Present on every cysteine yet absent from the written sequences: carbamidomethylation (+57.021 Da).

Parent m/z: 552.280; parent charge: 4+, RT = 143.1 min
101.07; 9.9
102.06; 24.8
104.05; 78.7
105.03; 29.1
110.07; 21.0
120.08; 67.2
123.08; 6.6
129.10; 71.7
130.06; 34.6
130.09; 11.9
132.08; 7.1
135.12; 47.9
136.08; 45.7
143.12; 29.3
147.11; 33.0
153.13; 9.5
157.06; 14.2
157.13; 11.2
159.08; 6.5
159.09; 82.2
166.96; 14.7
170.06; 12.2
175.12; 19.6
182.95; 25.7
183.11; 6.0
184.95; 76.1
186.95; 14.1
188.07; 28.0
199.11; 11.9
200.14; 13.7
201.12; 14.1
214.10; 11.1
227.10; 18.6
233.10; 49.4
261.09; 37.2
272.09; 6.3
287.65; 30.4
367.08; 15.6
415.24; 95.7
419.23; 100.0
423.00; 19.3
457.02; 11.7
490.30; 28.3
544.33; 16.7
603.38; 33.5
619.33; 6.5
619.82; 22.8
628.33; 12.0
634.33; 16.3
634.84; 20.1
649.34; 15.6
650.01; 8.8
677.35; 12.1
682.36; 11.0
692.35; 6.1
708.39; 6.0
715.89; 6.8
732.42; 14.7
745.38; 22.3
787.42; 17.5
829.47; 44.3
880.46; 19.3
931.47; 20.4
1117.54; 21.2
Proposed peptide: MEWWSRLVSSDPEINTKK
P(correct): 99%
Calculated monoisotopic mass: 2205.0888 Da
Order taken from the database: S5-D11, N15-K17
Peaks accounted for: 147.11 is y1+; 490.30 is y4+; 603.38 is y5+; 732.42 is y6+; 829.47 is y7+; 415.24 is y7++; 787.42 is y14++; 880.46 is y15++; 649.34 is y16+++; 692.35 is y17+++; 261.09 is b2+; 129.10 is y1-H2O+; 130.09 is y1-NH3+; 233.10 is a2+; 102.06 is Imm-E; 104.05 is Imm-M; 159.09 is Imm-W

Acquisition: Source organism: Homo sapiens. Protein cleavage by trypsin. Note that fragmentation was by HCD.